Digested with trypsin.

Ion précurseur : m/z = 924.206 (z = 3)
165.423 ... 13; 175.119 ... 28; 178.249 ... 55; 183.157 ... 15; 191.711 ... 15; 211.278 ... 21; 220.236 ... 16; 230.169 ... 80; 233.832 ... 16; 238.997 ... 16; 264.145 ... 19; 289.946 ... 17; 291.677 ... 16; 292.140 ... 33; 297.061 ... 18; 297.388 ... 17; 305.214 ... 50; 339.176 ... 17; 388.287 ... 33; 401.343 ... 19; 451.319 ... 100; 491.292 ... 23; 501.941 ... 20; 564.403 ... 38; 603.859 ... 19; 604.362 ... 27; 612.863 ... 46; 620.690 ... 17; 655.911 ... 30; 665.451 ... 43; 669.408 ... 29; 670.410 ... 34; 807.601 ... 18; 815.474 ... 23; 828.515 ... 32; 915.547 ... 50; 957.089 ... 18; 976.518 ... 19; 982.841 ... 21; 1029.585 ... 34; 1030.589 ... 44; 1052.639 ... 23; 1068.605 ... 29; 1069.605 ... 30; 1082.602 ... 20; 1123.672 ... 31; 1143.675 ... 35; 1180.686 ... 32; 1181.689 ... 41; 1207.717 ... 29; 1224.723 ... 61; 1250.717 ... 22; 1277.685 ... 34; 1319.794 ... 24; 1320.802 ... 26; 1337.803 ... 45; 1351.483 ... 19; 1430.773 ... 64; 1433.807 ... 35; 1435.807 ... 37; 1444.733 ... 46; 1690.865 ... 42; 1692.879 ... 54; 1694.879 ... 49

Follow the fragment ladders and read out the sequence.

Precursor neutral mass is 2769.596 Da (m/z 924.206, charge state 3+).

y series, read from the C-terminus, starting from water plus a proton (19.018):
y1 451.319: +432.301 = K(+304.21)
y2 564.403: +113.084 = L/I
y3 665.451: +101.048 = T
y4 828.515: +163.064 = Y
y5 915.547: +87.032 = S
y6 1029.585: +114.038 = N
y 1433.807: +404.222 = residues not identified by this step
The gap from the last y ion to the whole peptide (MH+) is 1336.80, which corresponds to residues not identified by this step

The b ions, taken from the N-terminus, build up from a proton (1.007):
b1 491.292: +490.285 = W with the terminal +304.21
b3 1052.639: +561.347 = a gap, perhaps E + K(+304.21)
b4 1123.672: +71.033 = A
b5 1224.723: +101.051 = T
b6 1337.803: +113.080 = L/I

These singly charged ions give only part of the sequence: [TMTpro]-W(561.347 Da)ATL(404.222 Da)NSYTLK[TMTpro]. Read L as L or I.

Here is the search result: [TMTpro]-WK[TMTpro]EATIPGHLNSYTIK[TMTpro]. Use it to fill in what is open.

561.347: K[TMTpro]E, 561.345 by calculation
404.222: PGHL, 404.217 by calculation
The peptide's calculated mass is 2769.600 Da.

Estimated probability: 99%
Annotated peaks:
ion	m/z
y1	451.319
y2	564.403
y3	665.451
y4	828.515
y5	915.547
y6	1029.585
y10	1433.807
b1	491.292
b3	1052.639
b4	1123.672
b5	1224.723
b5^2+	612.863
b6	1337.803
b6^2+	669.408
y12-H2O^2+	815.474
b5-H2O^2+	603.859
b6-H2O	1319.794
internal PGH	292.140
whole tag	305.214
b5-H2O^2+ 13C	604.362
y6 13C	1030.589
b6-H2O 13C	1320.802